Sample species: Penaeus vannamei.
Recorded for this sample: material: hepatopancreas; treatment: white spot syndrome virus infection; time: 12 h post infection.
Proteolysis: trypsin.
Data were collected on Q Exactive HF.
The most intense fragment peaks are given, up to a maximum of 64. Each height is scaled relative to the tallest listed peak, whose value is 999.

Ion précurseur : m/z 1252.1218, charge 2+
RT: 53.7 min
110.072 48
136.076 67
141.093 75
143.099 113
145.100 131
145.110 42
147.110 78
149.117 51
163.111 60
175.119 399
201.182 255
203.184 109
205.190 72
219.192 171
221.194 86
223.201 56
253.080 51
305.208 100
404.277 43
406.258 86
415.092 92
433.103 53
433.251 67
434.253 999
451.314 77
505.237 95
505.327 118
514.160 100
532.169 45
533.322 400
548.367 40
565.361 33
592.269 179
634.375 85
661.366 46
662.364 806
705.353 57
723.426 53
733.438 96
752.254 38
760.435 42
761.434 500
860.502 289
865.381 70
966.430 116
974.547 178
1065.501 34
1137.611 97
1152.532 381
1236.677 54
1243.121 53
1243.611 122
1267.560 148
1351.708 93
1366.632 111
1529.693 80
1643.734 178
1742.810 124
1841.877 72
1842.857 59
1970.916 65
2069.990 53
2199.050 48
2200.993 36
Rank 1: [+304.2054]-EVEVVNYVDSVTC[+57.0215]ISGGTDR
Posterior probability: 0.99
Could also be: n/a
Mods: an iTRAQ 8-plex tag on the N-terminus and carbamidomethylation on C13 | Formula: C98[13C]7H171N28[15N]O39S | Precursor mass error: +3.0 ppm | Share of listed intensity explained: 72% | Backbone bonds with an ion: 16 of 19 | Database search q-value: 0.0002 | Measured neutral mass: 2502.229 Da
Peak assignments: immonium Y (136.076), y1+ (175.119), a1+ (406.258), b1+ (434.253), y5+ (505.237), a2+ (505.327), b2+ (533.322), y6+ (592.269), a3+ (634.375), b3+ (662.364), y7+ (705.353), a4+ (733.438), b4+ (761.434), b5+ (860.502), y8+ (865.381), y9+ (966.430), b6+ (974.547), y10+ (1065.501), b7+ (1137.611), y11+ (1152.532), b8+ (1236.677), prec-H2O++ (1243.121), prec-NH3++ (1243.611), y12+ (1267.560), b9+ (1351.708), y13+ (1366.632), y14+ (1529.693), y15+ (1643.734), y16+ (1742.810), y17+ (1841.877), y18+ (1970.916), y19+ (2069.990)